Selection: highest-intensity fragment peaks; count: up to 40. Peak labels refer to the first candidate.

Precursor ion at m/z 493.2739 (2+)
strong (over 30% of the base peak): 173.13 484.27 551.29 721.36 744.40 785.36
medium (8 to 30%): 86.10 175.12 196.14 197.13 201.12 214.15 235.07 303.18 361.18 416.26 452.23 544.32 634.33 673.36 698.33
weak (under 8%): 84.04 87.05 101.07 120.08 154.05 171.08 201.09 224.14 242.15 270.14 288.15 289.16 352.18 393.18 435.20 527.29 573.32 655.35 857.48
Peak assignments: 175.12 [y_1 +R], 303.18 [y_2 +Q], 416.26 [y_3 +L], 544.32 [y_4 +Q], 673.36 [y_5 +E], 744.40 [y_6 +A], 857.48 [y_7 +L], 242.15 [b_2 +QL], 527.29 [y_4-NH3], 655.35 [y_5-H2O], 224.14 [b_2-H2O], 101.07 [a_1], 214.15 [a_2], 484.27 [prec-H2O++], 84.04 [immonium E-H2O], 86.10 [immonium L/I]
Proposed sequence: QLAEQLQR, 99%
PTMs: none
Calculated monoisotopic mass: 984.5352 Da
Intensity explained: 35%
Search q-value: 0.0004
Precursor neutral mass: 984.533 Da
Specificity: one end was not made by the enzyme
Residues whose order the peaks leave open: none

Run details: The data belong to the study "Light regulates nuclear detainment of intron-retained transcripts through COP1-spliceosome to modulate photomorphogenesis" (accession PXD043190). The biological source of the sample is Arabidopsis thaliana. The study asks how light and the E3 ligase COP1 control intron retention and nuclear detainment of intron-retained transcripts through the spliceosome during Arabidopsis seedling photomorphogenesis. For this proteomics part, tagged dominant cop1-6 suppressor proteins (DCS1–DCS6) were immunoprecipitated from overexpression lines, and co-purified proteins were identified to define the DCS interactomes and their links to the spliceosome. The sample: genotype: DCS2 overexpression (YFP tag); treatment: immunoprecipitation bait DCS2 (YFP tag). Digest: trypsin. The measurements used Orbitrap Fusion as the mass spectrometer and HCD for fragmentation.